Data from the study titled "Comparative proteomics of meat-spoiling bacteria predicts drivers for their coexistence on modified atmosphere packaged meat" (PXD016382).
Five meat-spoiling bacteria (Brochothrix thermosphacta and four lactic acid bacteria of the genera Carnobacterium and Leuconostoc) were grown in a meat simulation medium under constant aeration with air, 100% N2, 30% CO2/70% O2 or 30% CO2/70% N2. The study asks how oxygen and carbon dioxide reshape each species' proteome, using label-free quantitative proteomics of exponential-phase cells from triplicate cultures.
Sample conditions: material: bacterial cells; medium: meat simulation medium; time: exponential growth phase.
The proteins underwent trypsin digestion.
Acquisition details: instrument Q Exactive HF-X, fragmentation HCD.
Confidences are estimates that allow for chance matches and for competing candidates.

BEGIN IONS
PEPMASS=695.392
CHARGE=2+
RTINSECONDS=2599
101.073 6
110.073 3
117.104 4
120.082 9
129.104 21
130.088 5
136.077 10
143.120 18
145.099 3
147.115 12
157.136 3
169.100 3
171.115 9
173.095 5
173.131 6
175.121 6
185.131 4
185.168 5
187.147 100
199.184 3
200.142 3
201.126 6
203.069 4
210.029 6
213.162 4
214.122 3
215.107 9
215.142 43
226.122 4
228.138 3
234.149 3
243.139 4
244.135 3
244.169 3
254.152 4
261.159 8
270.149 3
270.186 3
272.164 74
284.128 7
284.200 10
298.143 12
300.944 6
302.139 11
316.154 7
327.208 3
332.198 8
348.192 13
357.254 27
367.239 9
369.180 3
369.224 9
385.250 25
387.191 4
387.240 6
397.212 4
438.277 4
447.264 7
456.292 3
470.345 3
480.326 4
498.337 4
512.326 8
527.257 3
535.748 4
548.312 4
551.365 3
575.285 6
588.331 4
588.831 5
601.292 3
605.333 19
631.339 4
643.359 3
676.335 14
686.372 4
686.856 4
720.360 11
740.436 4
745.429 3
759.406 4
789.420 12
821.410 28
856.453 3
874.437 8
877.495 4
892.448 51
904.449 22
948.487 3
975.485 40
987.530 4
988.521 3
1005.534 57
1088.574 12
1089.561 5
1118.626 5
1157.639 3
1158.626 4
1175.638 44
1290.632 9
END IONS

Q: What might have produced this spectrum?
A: {"TIGIIATDGTVNSK": "near certain, 99%"}

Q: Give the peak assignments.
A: {"y1 +K": 147.12, "y2 +S": 234.15, "y3 +N": 348.19, "y4 +V": 447.26, "y5 +T": 548.31, "y6 +G": 605.33, "y7 +D": 720.36, "y8 +T": 821.41, "y9 +A": 892.45, "y10 +I": 1005.53, "y11 +I": 1118.63, "y12 +G": 1175.64, "b2 +TI": 215.14, "b3 +G": 272.16, "b4 +I": 385.25, "b5 +I": 498.34, "y1-H2O": 129.10, "y1-NH3": 130.09, "y9-H2O": 874.44, "y10-H2O": 987.53, "y12-H2O": 1157.64, "y12-NH3": 1158.63, "b3-H2O": 254.15, "b4-H2O": 367.24, "b5-H2O": 480.33, "b6-H2O": 551.37, "a2": 187.15, "a3": 244.17, "a4": 357.25, "IG-CO internal": 143.12, "AT-CO internal": 145.10, "IA-CO internal": 157.14, "IG internal": 171.12, "AT internal": 173.10, "TV-CO internal": 173.13, "IA internal": 185.13, "TV internal": 201.13, "VN internal": 214.12, "IGI internal": 284.20}

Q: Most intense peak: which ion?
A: m/z 187.147 represents a2, namely the first 2 residues (TI), charge 1+, minus CO.

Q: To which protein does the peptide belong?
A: Multifunctional fusion protein (murI, A0ABP2B836, Leuconostoc gasicomitatum), residues 113 to 126.

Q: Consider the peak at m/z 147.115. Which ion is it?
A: m/z 147.115 corresponds to y1, i.e. the last residue (K), charge 1+.

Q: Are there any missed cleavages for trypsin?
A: The peptide contains none.